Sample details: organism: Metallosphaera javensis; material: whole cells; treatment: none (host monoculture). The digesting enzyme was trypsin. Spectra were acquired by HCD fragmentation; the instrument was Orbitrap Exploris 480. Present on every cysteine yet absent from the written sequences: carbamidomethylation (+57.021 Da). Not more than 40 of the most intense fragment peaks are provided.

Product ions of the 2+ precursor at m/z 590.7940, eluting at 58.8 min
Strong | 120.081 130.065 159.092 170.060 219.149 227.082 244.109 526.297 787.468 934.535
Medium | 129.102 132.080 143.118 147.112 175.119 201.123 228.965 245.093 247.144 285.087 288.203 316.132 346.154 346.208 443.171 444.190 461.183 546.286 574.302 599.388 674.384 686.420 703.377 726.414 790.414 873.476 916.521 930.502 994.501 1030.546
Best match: WGFSIPM(ox)AQK
Confidence: low
Alternatives: WGFSLPM(ox)AQK [low]
I/L variants: identical fragment masses.
Fragment matches, taking the likeliest candidate: immonium F (120.081); immonium W (159.092); y5-CH4SO (526.297); b2 (244.109); y7 (790.414); y1-H2O (129.102); y9 (994.501); y9-CH4SO (930.502); y3 (346.208); y1 (147.112); y7-CH4SO (726.414); internal PM(ox)A (316.132); y6 (703.377); y8-CH4SO (873.476); internal PM(ox)AQ (444.190)
Probable second peptide in the scan: VFFTSPTLLR, 2+, precursor 590.84. Ions: y1 (175.119); b2 (247.144); y2 (288.203); y5 (599.388); y6 (686.420); y7 (787.468); y8 (934.535)